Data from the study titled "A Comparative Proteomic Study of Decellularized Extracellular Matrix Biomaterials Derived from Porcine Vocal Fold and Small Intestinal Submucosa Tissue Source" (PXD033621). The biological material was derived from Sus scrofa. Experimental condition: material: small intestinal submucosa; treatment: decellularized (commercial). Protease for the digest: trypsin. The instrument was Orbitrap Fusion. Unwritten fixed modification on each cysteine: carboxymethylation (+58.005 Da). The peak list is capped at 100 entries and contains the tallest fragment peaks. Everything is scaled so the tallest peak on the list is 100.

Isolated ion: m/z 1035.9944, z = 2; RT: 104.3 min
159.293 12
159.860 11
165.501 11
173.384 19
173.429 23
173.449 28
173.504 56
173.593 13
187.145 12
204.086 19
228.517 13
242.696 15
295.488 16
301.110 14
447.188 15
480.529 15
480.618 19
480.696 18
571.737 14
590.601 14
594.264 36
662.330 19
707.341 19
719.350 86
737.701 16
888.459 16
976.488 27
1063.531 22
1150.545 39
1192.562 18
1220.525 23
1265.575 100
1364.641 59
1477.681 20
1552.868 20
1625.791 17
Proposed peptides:
1. ADIM[Oxidation]FLVDSSGSIGPENFR (99%)
PTMs: oxidation on M4; Elemental formula: C90H139N23O31S; Calculated monoisotopic mass: 2069.9728 Da; Precursor mass error: +0.7 ppm; Share of listed intensity explained: 47%; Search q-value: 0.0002
Assignments:
y12 1265.575
y6 719.350
y13 1364.641
y11 1150.545
b5 594.264
y9 976.488
y10 1063.531
y5 662.330
b6 707.341
b4 447.188